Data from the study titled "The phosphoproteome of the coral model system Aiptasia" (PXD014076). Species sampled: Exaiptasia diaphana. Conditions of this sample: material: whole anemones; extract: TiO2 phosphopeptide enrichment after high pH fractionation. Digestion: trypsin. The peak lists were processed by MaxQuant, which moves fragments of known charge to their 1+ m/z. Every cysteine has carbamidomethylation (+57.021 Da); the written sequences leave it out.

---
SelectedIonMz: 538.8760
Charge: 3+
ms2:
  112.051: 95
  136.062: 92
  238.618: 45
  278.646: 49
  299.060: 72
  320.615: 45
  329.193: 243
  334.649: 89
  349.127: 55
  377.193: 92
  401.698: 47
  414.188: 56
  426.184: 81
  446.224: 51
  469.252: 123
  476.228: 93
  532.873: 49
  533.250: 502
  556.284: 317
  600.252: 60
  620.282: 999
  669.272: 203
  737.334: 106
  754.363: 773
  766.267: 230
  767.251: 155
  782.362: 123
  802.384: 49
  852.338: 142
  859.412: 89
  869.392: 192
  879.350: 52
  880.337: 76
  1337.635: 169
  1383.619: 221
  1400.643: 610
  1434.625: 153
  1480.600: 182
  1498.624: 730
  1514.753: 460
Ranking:
- QPS(ph)HQGS(ph)ISGM(ox)GPR	90%
PTMs: phosphorylation on S3, phosphorylation on S7 and oxidation on M11 | Elemental formula: C58H97N21O27P2S | Calculated monoisotopic mass: 1613.6059 Da | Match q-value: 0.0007 | Source protein: G-protein coupled receptors family 1 profile domain-containing protein (A0A913X7H3) | Residues: 374-387 | Residues whose order the peaks leave open: Q1-I8, G12-R14
Marked peaks:
| m/z | ion |
|---|---|
| 238.618 | y4++ |
| 320.615 | b5-H2O++ |
| 329.193 | y3 |
| 349.127 | b6-H2O++ |
| 401.698 | y8-H3PO4++ |
| 469.252 | y5-CH4SO |
| 476.228 | y4 |
| 532.873 | prec-H2O+++ |
| 533.250 | y5 |
| 556.284 | y6-CH4SO |
| 620.282 | y6 |
| 802.384 | y8-H3PO4 |
| 859.412 | y9-H3PO4 |